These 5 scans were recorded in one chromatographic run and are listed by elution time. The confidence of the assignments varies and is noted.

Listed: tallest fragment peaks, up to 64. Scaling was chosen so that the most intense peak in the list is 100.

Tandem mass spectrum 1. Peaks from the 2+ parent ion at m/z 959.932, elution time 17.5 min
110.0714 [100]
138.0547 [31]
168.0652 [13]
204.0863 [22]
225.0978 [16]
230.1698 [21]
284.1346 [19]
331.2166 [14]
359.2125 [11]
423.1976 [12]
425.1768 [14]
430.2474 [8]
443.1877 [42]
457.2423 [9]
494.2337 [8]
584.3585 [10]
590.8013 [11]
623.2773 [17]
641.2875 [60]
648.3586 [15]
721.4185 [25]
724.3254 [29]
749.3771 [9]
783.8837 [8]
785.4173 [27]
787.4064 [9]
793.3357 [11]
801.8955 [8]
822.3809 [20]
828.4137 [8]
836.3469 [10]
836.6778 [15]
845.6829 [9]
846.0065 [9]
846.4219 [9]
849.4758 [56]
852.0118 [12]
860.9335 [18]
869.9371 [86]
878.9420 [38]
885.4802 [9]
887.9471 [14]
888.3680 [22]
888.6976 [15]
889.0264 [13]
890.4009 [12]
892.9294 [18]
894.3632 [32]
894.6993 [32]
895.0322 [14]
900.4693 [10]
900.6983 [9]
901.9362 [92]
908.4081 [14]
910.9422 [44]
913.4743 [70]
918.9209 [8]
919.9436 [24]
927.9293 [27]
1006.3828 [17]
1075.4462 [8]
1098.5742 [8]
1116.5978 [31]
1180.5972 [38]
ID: [TMT6plex]-TM[Oxidation]GLHQPST[Phospho]PTHSAE [very likely, 95%]
Formula: C74[13C]4H125N21[15N]O30PS
Theoretical neutral mass: 1917.8495 Da
Peaks accounted for:
110.0714 [100] [immonium H]
138.0547 [31] [none]
168.0652 [13] [none]
204.0863 [22] [none]
225.0978 [16] [none]
230.1698 [21] [intact tag]
284.1346 [19] [none]
331.2166 [14] [b1]
359.2125 [11] [none]
423.1976 [12] [int PTHS]
425.1768 [14] [y4-H2O]
430.2474 [8] [none]
443.1877 [42] [y4]
457.2423 [9] [none]
494.2337 [8] [int PTHSA]
584.3585 [10] [b4-CH4SO]
590.8013 [11] [b9-H3PO4^2+]
623.2773 [17] [y6-H2O]
641.2875 [60] [y6]
648.3586 [15] [b4]
721.4185 [25] [b5-CH4SO]
724.3254 [29] [y7-H3PO4]
749.3771 [9] [none]
783.8837 [8] [none]
785.4173 [27] [b5]
787.4064 [9] [none]
793.3357 [11] [none]
801.8955 [8] [b13-H3PO4^2+]
822.3809 [20] [none]
828.4137 [8] [none]
836.3469 [10] [none]
836.6778 [15] [none]
845.6829 [9] [none]
846.0065 [9] [none]
846.4219 [9] [none]
849.4758 [56] [b6-CH4SO]
852.0118 [12] [none]
860.9335 [18] [none]
869.9371 [86] [none]
878.9420 [38] [none]
885.4802 [9] [a6]
887.9471 [14] [none]
888.3680 [22] [none]
888.6976 [15] [none]
889.0264 [13] [none]
890.4009 [12] [none]
892.9294 [18] [none]
894.3632 [32] [none]
894.6993 [32] [none]
895.0322 [14] [none]
900.4693 [10] [none]
900.6983 [9] [none]
901.9362 [92] [none]
908.4081 [14] [y9-H3PO4]
910.9422 [44] [prec-H3PO4^2+]
913.4743 [70] [b6]
918.9209 [8] [none]
919.9436 [24] [none]
927.9293 [27] [prec-CH4SO^2+]
1006.3828 [17] [y9]
1075.4462 [8] [none]
1098.5742 [8] [none]
1116.5978 [31] [none]
1180.5972 [38] [b9-H3PO4]

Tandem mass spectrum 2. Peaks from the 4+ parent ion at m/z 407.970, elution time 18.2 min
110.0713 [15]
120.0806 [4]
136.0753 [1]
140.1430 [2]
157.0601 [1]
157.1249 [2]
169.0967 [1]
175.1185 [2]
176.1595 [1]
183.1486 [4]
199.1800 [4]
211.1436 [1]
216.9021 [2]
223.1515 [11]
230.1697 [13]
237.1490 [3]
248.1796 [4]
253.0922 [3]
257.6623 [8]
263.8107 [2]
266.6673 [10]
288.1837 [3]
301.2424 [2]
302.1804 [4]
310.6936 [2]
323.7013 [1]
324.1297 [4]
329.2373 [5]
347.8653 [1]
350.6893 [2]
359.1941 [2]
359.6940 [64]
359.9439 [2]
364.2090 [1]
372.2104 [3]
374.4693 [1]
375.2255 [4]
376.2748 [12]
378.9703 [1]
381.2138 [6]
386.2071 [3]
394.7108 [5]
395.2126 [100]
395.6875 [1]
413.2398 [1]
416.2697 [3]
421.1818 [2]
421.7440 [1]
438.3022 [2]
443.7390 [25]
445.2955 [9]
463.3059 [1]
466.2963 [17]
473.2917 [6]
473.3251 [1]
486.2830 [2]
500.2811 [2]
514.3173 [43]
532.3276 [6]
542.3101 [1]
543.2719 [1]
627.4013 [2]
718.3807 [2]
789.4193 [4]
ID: [TMT6plex]-VHHDAPLSS[Phospho]K[TMT6plex] [very likely, 90%]; or [TMT6plex]-VHHDAPLS[Phospho]SK[TMT6plex] [long shot, 10%]
Formula: C63[13C]8H116N17[15N]2O22P
Theoretical neutral mass: 1627.8489 Da
Peaks accounted for for the first candidate:
110.0713 [15] [immonium H]
120.0806 [4] [none]
136.0753 [1] [none]
140.1430 [2] [none]
157.0601 [1] [none]
157.1249 [2] [none]
169.0967 [1] [int AP]
175.1185 [2] [none]
176.1595 [1] [none]
183.1486 [4] [int PL-CO]
199.1800 [4] [none]
211.1436 [1] [int PL]
216.9021 [2] [none]
223.1515 [11] [y2-H3PO4^2+]
230.1697 [13] [intact tag]
237.1490 [3] [none]
248.1796 [4] [none]
253.0922 [3] [int HD]
257.6623 [8] [none]
263.8107 [2] [b5^3+]
266.6673 [10] [y3-H3PO4^2+]
288.1837 [3] [none]
301.2424 [2] [a1]
302.1804 [4] [b3^2+]
310.6936 [2] [none]
323.7013 [1] [none]
324.1297 [4] [int HDA]
329.2373 [5] [b1]
347.8653 [1] [none]
350.6893 [2] [b4-H2O^2+]
359.1941 [2] [none]
359.6940 [64] [b4^2+]
359.9439 [2] [none]
364.2090 [1] [none]
372.2104 [3] [none]
374.4693 [1] [none]
375.2255 [4] [none]
376.2748 [12] [y1]
378.9703 [1] [none]
381.2138 [6] [none]
386.2071 [3] [b5-H2O^2+]
394.7108 [5] [none]
395.2126 [100] [b5^2+]
395.6875 [1] [none]
413.2398 [1] [none]
416.2697 [3] [none]
421.1818 [2] [int HDAP]
421.7440 [1] [none]
438.3022 [2] [a2]
443.7390 [25] [b6^2+]
445.2955 [9] [y2-H3PO4]
463.3059 [1] [none]
466.2963 [17] [b2]
473.2917 [6] [none]
473.3251 [1] [none]
486.2830 [2] [none]
500.2811 [2] [b7^2+]
514.3173 [43] [none]
532.3276 [6] [y3-H3PO4]
542.3101 [1] [none]
543.2719 [1] [y2]
627.4013 [2] [none]
718.3807 [2] [b4]
789.4193 [4] [b5]

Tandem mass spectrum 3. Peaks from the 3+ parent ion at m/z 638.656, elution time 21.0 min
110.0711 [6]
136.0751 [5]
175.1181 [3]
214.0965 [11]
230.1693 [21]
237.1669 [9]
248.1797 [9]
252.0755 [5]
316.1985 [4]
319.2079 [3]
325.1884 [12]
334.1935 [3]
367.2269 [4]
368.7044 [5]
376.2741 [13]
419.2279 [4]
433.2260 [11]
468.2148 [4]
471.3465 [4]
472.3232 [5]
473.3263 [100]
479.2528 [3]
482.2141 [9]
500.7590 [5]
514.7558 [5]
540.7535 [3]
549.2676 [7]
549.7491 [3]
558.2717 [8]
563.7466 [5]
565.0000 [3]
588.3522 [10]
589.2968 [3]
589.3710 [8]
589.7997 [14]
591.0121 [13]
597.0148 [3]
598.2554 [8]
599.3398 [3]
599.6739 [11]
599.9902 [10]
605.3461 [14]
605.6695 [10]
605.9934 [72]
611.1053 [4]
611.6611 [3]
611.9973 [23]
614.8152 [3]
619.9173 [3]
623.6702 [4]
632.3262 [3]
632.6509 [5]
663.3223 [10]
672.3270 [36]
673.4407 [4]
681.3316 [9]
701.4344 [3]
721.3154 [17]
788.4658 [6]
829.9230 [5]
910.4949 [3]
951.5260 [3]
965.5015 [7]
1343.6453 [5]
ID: [TMT6plex]-HRGS[Phospho]SEYSLDPK[TMT6plex] [likely, 65%]; or [TMT6plex]-HRGSS[Phospho]EYSLDPK[TMT6plex] [long shot, 30%]
Peaks accounted for for the first candidate:
110.0711 [6] [immonium H]
136.0751 [5] [immonium Y]
175.1181 [3] [none]
214.0965 [11] [none]
230.1693 [21] [intact tag]
237.1669 [9] [y2^2+]
248.1797 [9] [none]
252.0755 [5] [none]
316.1985 [4] [none]
319.2079 [3] [none]
325.1884 [12] [b4-H3PO4^2+]
334.1935 [3] [none]
367.2269 [4] [b1]
368.7044 [5] [b5-H3PO4^2+]
376.2741 [13] [y1]
419.2279 [4] [none]
433.2260 [11] [b6-H3PO4^2+]
468.2148 [4] [none]
471.3465 [4] [none]
472.3232 [5] [none]
473.3263 [100] [y2]
479.2528 [3] [none]
482.2141 [9] [b6^2+]
500.7590 [5] [none]
514.7558 [5] [b7-H3PO4^2+]
540.7535 [3] [none]
549.2676 [7] [none]
549.7491 [3] [none]
558.2717 [8] [b8-H3PO4^2+]
563.7466 [5] [b7^2+]
565.0000 [3] [none]
588.3522 [10] [y3]
589.2968 [3] [none]
589.3710 [8] [none]
589.7997 [14] [none]
591.0121 [13] [none]
597.0148 [3] [none]
598.2554 [8] [b8-H2O^2+]
599.3398 [3] [none]
599.6739 [11] [none]
599.9902 [10] [none]
605.3461 [14] [none]
605.6695 [10] [none]
605.9934 [72] [prec-H3PO4^3+]
611.1053 [4] [none]
611.6611 [3] [none]
611.9973 [23] [none]
614.8152 [3] [b9-H3PO4^2+]
619.9173 [3] [none]
623.6702 [4] [none]
632.3262 [3] [none]
632.6509 [5] [prec-H2O^3+]
663.3223 [10] [none]
672.3270 [36] [b10-H3PO4^2+]
673.4407 [4] [none]
681.3316 [9] [none]
701.4344 [3] [y4]
721.3154 [17] [b10^2+]
788.4658 [6] [y5]
829.9230 [5] [none]
910.4949 [3] [none]
951.5260 [3] [y6]
965.5015 [7] [none]
1343.6453 [5] [b10-H3PO4]

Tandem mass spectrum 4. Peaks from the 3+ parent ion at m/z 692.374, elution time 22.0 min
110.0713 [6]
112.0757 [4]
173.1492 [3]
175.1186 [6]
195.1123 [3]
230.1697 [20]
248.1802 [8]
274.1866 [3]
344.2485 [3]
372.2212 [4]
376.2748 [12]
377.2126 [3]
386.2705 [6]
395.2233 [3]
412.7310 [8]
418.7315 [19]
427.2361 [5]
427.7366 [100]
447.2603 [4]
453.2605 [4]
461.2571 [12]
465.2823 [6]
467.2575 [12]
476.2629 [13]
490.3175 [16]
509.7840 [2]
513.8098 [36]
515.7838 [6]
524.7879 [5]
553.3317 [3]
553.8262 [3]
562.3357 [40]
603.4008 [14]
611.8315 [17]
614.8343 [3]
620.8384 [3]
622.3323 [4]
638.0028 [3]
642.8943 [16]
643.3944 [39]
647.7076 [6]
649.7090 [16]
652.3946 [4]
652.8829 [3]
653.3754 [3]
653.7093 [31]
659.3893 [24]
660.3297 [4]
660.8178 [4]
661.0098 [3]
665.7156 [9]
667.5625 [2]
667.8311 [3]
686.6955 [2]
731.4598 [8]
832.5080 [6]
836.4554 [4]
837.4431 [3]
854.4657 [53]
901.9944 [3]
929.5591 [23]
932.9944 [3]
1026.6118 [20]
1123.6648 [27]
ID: [TMT6plex]-RPSNS[Phospho]TPPPTQLNK[TMT6plex] [likely, 70%]; or [TMT6plex]-RPSNST[Phospho]PPPTQLNK[TMT6plex] [long shot, 20%]; or [TMT6plex]-RPS[Phospho]NSTPPPTQLNK[TMT6plex] [long shot, 5%]
Peaks accounted for for the first candidate:
110.0713 [6] [none]
112.0757 [4] [none]
173.1492 [3] [none]
175.1186 [6] [none]
195.1123 [3] [int PP]
230.1697 [20] [intact tag]
248.1802 [8] [none]
274.1866 [3] [none]
344.2485 [3] [none]
372.2212 [4] [none]
376.2748 [12] [y1]
377.2126 [3] [b5-H3PO4^2+]
386.2705 [6] [b1]
395.2233 [3] [none]
412.7310 [8] [none]
418.7315 [19] [none]
427.2361 [5] [none]
427.7366 [100] [b6-H3PO4^2+]
447.2603 [4] [none]
453.2605 [4] [none]
461.2571 [12] [none]
465.2823 [6] [y6^2+]
467.2575 [12] [none]
476.2629 [13] [b7-H3PO4^2+]
490.3175 [16] [y2]
509.7840 [2] [none]
513.8098 [36] [y7^2+]
515.7838 [6] [none]
524.7879 [5] [b8-H3PO4^2+]
553.3317 [3] [b3-NH3]
553.8262 [3] [y8-NH3^2+]
562.3357 [40] [y8^2+]
603.4008 [14] [y3]
611.8315 [17] [none]
614.8343 [3] [none]
620.8384 [3] [none]
622.3323 [4] [none]
638.0028 [3] [none]
642.8943 [16] [none]
643.3944 [39] [none]
647.7076 [6] [none]
649.7090 [16] [none]
652.3946 [4] [none]
652.8829 [3] [none]
653.3754 [3] [none]
653.7093 [31] [none]
659.3893 [24] [none]
660.3297 [4] [none]
660.8178 [4] [none]
661.0098 [3] [none]
665.7156 [9] [none]
667.5625 [2] [none]
667.8311 [3] [none]
686.6955 [2] [prec-NH3^3+]
731.4598 [8] [y4]
832.5080 [6] [y5]
836.4554 [4] [none]
837.4431 [3] [none]
854.4657 [53] [b6-H3PO4]
901.9944 [3] [none]
929.5591 [23] [y6]
932.9944 [3] [none]
1026.6118 [20] [y7]
1123.6648 [27] [y8]

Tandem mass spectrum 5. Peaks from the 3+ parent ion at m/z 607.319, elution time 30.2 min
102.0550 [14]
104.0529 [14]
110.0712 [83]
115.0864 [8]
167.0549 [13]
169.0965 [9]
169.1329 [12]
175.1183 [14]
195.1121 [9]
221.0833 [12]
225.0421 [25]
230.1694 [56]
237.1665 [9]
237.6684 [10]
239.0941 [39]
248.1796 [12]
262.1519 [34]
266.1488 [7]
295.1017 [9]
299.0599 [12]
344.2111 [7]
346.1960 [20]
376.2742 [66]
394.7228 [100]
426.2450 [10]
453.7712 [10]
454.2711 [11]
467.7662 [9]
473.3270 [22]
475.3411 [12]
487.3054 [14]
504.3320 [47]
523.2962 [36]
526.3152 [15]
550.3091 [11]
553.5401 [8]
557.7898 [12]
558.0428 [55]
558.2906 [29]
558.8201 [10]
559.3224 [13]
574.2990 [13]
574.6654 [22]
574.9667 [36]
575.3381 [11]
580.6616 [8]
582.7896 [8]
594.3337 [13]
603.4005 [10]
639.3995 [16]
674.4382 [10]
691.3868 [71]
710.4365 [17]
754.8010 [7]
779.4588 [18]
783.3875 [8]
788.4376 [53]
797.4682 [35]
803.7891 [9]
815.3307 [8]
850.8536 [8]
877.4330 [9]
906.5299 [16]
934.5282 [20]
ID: [TMT6plex]-NLS[Phospho]LASHPPAPPPGR [near certain, 99%]
Formula: C75[13C]4H128N22[15N]O24P
Theoretical neutral mass: 1818.9345 Da
Peaks accounted for:
102.0550 [14] [none]
104.0529 [14] [none]
110.0712 [83] [immonium H]
115.0864 [8] [none]
167.0549 [13] [none]
169.0965 [9] [int PA]
169.1329 [12] [none]
175.1183 [14] [y1]
195.1121 [9] [int PP]
221.0833 [12] [none]
225.0421 [25] [none]
230.1694 [56] [intact tag]
237.1665 [9] [none]
237.6684 [10] [none]
239.0941 [39] [none]
248.1796 [12] [none]
262.1519 [34] [y5^2+]
266.1488 [7] [int PPA]
295.1017 [9] [none]
299.0599 [12] [none]
344.2111 [7] [b1]
346.1960 [20] [y7^2+]
376.2742 [66] [none]
394.7228 [100] [y8^2+]
426.2450 [10] [y4]
453.7712 [10] [none]
454.2711 [11] [none]
467.7662 [9] [b7-H3PO4^2+]
473.3270 [22] [none]
475.3411 [12] [none]
487.3054 [14] [none]
504.3320 [47] [none]
523.2962 [36] [y5]
526.3152 [15] [b3-H3PO4]
550.3091 [11] [none]
553.5401 [8] [none]
557.7898 [12] [none]
558.0428 [55] [none]
558.2906 [29] [none]
558.8201 [10] [none]
559.3224 [13] [none]
574.2990 [13] [none]
574.6654 [22] [none]
574.9667 [36] [none]
575.3381 [11] [none]
580.6616 [8] [none]
582.7896 [8] [none]
594.3337 [13] [y6]
603.4005 [10] [none]
639.3995 [16] [b4-H3PO4]
674.4382 [10] [none]
691.3868 [71] [y7]
710.4365 [17] [b5-H3PO4]
754.8010 [7] [none]
779.4588 [18] [none]
783.3875 [8] [none]
788.4376 [53] [y8]
797.4682 [35] [b6-H3PO4]
803.7891 [9] [none]
815.3307 [8] [none]
850.8536 [8] [none]
877.4330 [9] [b6-H2O]
906.5299 [16] [none]
934.5282 [20] [b7-H3PO4]

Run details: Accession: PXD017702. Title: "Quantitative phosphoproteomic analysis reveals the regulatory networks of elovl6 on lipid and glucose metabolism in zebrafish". Derived from Danio rerio. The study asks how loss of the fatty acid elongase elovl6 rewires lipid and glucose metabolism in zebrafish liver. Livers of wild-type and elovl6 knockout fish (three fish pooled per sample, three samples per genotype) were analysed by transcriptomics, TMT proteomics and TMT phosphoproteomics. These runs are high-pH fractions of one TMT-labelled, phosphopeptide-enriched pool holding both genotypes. Proteins were proteolysed with trypsin. Fragmentation by HCD; spectra measured on Q Exactive Plus.